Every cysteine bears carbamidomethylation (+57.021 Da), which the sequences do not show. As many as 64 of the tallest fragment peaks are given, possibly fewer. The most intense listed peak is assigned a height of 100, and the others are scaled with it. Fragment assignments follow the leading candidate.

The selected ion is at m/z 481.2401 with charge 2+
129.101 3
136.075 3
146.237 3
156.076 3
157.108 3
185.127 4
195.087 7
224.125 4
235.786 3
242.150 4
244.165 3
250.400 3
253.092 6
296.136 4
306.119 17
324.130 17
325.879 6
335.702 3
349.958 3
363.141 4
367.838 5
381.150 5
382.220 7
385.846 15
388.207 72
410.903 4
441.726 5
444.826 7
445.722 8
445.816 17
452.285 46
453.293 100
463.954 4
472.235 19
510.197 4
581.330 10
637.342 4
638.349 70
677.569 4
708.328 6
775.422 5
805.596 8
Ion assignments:
m/z 185.127: y1+
m/z 242.150: y2+
m/z 452.285: y4+
m/z 581.330: y5+
m/z 638.349: y6+
m/z 775.422: y7+
m/z 388.207: y7++
m/z 445.722: y8++
m/z 324.130: b3+
m/z 381.150: b4+
m/z 510.197: b5+
m/z 306.119: b3-H2O+
m/z 363.141: b4-H2O+
m/z 296.136: a3+
m/z 472.235: precursor-H2O++
m/z 195.087: HG internal
m/z 253.092: DH internal
Peptide: ADHGEPIGR(+10.01) (confidence 99%)
PTMs: a heavy SILAC label on R9 | Formula: C33[13C]6H62N10[15N]4O14 | Bond coverage: 7 of 8 | Observed mass: 960.466 Da

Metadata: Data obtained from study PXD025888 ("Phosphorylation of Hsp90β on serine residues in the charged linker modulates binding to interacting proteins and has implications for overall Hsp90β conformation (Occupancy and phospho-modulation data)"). organism=Homo sapiens. MS used: Orbitrap Fusion.